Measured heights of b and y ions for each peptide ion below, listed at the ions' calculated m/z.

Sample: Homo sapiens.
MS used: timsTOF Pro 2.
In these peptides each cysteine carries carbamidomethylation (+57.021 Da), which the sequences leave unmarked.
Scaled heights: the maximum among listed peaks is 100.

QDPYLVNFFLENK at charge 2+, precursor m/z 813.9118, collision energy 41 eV
244.093[95] <b2>
390.198[26] <y3>
504.209[60] <b4>
617.293[85] <b5>
716.361[87] <b6>
797.419[45] <y6>
911.462[100] <y7>
1010.531[49] <y8>
1123.615[23] <y9>
1286.678[19] <y10>
1383.731[63] <y11>

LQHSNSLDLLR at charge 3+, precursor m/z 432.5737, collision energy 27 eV
401.287[58] <y3>
448.217[49] <b8++>
516.314[100] <y4>
667.316[24] <b6>
895.427[39] <b8>
917.505[17] <y8>

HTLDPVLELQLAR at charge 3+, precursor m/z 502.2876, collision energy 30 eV
352.198[98] <b3>
359.240[64] <y3>
467.225[100] <b4>
600.383[40] <y5>
663.346[77] <b6>
729.425[45] <y6>
776.430[44] <b7>
842.509[39] <y7>

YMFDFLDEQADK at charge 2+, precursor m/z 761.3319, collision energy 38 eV
295.111[100] <b2>
333.177[77] <y3>
442.180[61] <b3>
461.235[58] <y4>
557.206[53] <b4>
590.278[77] <y5>
705.305[82] <y6>
818.389[72] <y7>
965.457[31] <y8>
1080.484[47] <y9>
1227.553[36] <y10>

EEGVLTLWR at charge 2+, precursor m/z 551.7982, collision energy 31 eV
259.092[9] <b2>
316.114[10] <b3>
361.198[9] <y2>
415.182[6] <b4>
474.282[18] <y3>
528.266[6] <b5>
575.330[58] <y4>
629.314[6] <b6>
688.414[100] <y5>
742.398[6] <b7>
787.482[10] <y6>
844.504[40] <y7>
973.547[7] <y8>

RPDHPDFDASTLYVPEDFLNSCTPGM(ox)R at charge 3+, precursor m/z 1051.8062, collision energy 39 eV
476.229[63] <y4>
506.247[48] <b4>
577.276[41] <y5>
620.273[98] <b11++>
676.815[72] <b12++>
718.327[89] <b6>
770.332[47] <y13++>
807.881[62] <b14++>
824.339[53] <y7>
1051.459[100] <b9>
1051.466[39] <y9>
1352.623[27] <b12>
1614.755[29] <b14>

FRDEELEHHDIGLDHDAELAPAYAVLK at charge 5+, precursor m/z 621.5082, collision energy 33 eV
359.265[28] <y3>
381.231[36] <y7++>
430.302[100] <y4>
528.741[57] <b8++>
548.246[37] <b4>
593.366[57] <y5>
654.784[19] <b10++>
664.403[25] <y6>
677.289[56] <b5>
711.326[56] <b11++>
739.837[42] <b12++>
761.456[49] <y7>
790.373[38] <b6>
796.379[38] <b13++>
832.493[12] <y8>
853.892[68] <b14++>
922.422[67] <b15++>
1056.474[46] <b8>
1193.533[82] <b9>

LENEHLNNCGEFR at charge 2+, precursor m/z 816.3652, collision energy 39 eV
322.187[94] <y2>
486.219[36] <b4>
508.251[100] <y4>
623.278[72] <b5>
736.362[41] <b6>
896.368[84] <y7>
1009.452[85] <y8>
1124.479[63] <b9>
1146.511[37] <y9>

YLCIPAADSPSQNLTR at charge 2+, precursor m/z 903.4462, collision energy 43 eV
277.155[84] <b2>
437.185[100] <b3>
503.294[42] <y4>
550.269[69] <b4>
631.352[36] <y5>
647.322[51] <b5>
718.359[62] <b6>
789.396[49] <b7>
815.437[32] <y7>
902.469[23] <y8>
904.423[81] <b8>
991.455[24] <b9>
1017.496[49] <y9>
1159.570[45] <y11>
1256.623[64] <y12>

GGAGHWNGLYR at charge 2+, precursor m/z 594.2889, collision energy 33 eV
380.168[85] <b5>
508.288[98] <y4>
566.247[56] <b6>
622.331[59] <y5>
737.311[100] <b8>
808.410[76] <y6>
850.395[49] <b9>
945.469[69] <y7>
1073.528[16] <y9>

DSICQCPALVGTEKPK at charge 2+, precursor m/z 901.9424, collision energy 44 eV
372.261[73] <y3>
476.181[6] <b4>
604.240[100] <b5>
659.372[49] <y6>
764.270[36] <b6>
871.525[11] <y8>
932.360[34] <b8>
1039.615[33] <y10>
1045.444[6] <b9>
1199.645[61] <y11>
1201.534[10] <b11>
1302.582[56] <b12>

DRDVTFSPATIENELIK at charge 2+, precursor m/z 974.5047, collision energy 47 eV
260.197[100] <y2>
272.135[74] <b2>
373.281[78] <y3>
486.231[46] <b4>
587.278[17] <b5>
734.347[41] <b6>
745.409[46] <y6>
821.379[85] <b7>
1090.516[43] <b10>
1127.631[64] <y10>
1214.663[13] <y11>
1332.643[20] <b12>

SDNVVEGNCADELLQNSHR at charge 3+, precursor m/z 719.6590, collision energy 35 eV
317.109[100] <b3>
399.210[97] <y3>
416.178[81] <b4>
641.311[63] <y5>
671.812[65] <y11++>
754.395[47] <y6>
757.344[97] <y13++>
821.866[56] <y14++>
867.480[35] <y7>
871.400[76] <y15++>
920.934[67] <y16++>
996.522[49] <y8>
1111.549[78] <y9>
1182.586[56] <y10>

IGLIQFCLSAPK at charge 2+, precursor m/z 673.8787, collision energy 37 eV
244.166[38] <y2>
284.197[52] <b3>
315.203[5] <y3>
397.281[41] <b4>
402.235[51] <y4>
515.319[61] <y5>
525.340[33] <b5>
675.349[60] <y6>
822.418[44] <y7>
832.439[57] <b7>
950.476[100] <y8>
1063.560[20] <y9>
1103.592[57] <b10>
1176.645[26] <y10>
1200.645[33] <b11>
1233.666[54] <y11>